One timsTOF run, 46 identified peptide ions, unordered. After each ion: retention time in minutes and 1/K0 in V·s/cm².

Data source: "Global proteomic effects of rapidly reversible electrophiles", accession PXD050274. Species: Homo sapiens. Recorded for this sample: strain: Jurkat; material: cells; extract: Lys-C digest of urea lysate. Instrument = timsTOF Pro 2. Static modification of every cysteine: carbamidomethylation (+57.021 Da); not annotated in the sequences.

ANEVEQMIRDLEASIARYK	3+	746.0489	50.6	0.975
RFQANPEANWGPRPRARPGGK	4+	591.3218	19.8	0.906
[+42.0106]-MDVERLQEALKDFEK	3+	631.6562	46.2	0.880
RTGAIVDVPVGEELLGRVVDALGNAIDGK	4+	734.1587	55.2	0.992
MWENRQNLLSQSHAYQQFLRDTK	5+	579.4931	32.6	0.863
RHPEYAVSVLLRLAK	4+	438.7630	33.5	0.765
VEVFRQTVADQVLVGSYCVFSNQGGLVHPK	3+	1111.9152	41.3	1.254
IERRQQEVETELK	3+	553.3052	17.3	0.844
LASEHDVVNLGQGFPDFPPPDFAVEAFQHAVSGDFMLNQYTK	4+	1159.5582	54.4	1.032
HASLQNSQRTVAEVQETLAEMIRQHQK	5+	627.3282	38.1	0.854
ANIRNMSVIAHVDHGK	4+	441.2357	21.6	0.714
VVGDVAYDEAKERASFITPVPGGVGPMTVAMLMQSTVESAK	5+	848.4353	50.0	1.105
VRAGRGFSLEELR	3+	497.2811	26.4	0.798
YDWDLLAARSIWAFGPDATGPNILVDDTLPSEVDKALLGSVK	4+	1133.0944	55.8	1.093
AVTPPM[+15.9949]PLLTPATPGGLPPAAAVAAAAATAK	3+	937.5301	44.8	1.210
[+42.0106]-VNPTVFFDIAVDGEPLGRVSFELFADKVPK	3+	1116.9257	62.5	1.159
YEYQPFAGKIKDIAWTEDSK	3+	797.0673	34.1	1.026
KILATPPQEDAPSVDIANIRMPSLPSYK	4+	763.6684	38.8	0.977
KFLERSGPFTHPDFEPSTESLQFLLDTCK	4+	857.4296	40.6	1.071
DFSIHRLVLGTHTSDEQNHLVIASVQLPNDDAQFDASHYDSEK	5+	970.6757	37.0	1.125
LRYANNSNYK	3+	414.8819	15.7	0.733
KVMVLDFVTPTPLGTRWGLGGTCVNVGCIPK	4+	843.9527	44.2	1.088
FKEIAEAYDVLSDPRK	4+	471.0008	31.4	0.809
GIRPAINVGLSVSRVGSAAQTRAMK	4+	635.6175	28.7	0.946
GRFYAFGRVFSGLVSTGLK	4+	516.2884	39.9	0.784
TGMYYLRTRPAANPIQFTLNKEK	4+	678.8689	30.9	0.963
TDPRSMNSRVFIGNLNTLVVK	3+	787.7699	36.3	0.948
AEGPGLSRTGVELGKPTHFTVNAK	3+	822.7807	25.9	1.053
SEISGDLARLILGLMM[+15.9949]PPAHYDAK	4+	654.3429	53.1	0.901
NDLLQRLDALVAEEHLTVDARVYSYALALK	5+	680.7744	50.0	0.966
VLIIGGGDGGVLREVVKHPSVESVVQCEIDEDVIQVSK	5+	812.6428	43.2	1.063
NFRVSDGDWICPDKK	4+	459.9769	28.0	0.779
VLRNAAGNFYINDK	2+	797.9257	25.6	1.061
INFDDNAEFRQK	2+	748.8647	25.4	1.037
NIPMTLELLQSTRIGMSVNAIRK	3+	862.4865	42.0	1.097
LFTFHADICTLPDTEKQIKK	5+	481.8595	31.7	0.799
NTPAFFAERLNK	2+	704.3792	28.8	1.002
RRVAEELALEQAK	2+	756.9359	21.2	1.024
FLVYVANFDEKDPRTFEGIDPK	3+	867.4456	38.0	1.051
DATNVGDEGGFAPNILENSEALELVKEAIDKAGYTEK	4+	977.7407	51.6	1.095
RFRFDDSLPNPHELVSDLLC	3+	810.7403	45.4	0.939
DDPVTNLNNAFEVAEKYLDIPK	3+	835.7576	53.1	1.039
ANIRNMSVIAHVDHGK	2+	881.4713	21.6	1.118
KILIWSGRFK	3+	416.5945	28.5	0.748
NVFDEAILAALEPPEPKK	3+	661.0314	45.8	0.935
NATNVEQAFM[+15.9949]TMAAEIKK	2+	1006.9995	39.8	1.214